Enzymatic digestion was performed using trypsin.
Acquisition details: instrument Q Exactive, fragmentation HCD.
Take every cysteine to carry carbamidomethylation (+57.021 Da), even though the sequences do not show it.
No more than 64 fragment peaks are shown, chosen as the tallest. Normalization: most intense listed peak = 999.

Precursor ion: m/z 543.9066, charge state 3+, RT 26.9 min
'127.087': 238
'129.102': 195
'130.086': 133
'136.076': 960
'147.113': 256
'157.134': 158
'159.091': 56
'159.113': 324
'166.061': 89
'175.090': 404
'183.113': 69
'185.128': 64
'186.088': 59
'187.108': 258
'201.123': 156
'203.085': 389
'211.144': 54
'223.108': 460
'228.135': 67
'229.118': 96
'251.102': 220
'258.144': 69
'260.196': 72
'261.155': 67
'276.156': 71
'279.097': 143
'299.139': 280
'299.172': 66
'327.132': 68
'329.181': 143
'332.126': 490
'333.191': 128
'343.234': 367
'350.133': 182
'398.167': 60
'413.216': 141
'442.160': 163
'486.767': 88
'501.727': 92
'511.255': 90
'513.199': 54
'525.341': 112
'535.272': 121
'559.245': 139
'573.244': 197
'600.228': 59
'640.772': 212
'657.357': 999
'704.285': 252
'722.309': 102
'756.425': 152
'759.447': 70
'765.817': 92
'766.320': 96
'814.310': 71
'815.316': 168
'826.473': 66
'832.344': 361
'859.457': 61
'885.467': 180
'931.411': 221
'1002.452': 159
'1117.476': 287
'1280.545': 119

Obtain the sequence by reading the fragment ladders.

The precursor's neutral mass is 1628.698 Da, given m/z 543.9066 and charge 3+.

y series, reading in from the C-terminus, initial value water plus a proton (19.018):
y1 147.113: +128.095 = K
y2 276.156: +129.043 = E
y3 413.216: +137.060 = H
y4 573.244: +160.028 = C(+57.02)
y5 704.285: +131.041 = M
y6 832.344: +128.059 = Q
y7 931.411: +99.067 = V
y8 1002.452: +71.041 = A
y9 1117.476: +115.024 = D
y10 1280.545: +163.069 = Y
Difference between MH+ and the last y ion: 349.16 = perhaps W + Y (order unknown)

Result: <349.16>YDAVQMCHEK, incomplete where a mass is shown.

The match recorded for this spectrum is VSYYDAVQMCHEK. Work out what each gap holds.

Gap 349.16 -> VSY (349.164)
The peptide's calculated mass is 1628.696 Da.

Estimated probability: 99%
Ion assignments:
m/z 129.102: y1-H2O
m/z 130.086: y1-NH3
m/z 136.076: imm Y
m/z 147.113: y1
m/z 159.113: a2
m/z 187.108: b2
m/z 258.144: y2-H2O
m/z 276.156: y2
m/z 299.172: int AVQ
m/z 350.133: int YDA
m/z 413.216: y3
m/z 442.160: int YYD
m/z 501.727: y8++
m/z 513.199: int YYDA
m/z 559.245: y9++
m/z 573.244: y4
m/z 640.772: y10++
m/z 704.285: y5
m/z 722.309: y11++
m/z 765.817: y12++
m/z 766.320: y12++ isotope
m/z 815.316: y6-NH3
m/z 832.344: y6
m/z 931.411: y7
m/z 1002.452: y8
m/z 1117.476: y9
m/z 1280.545: y10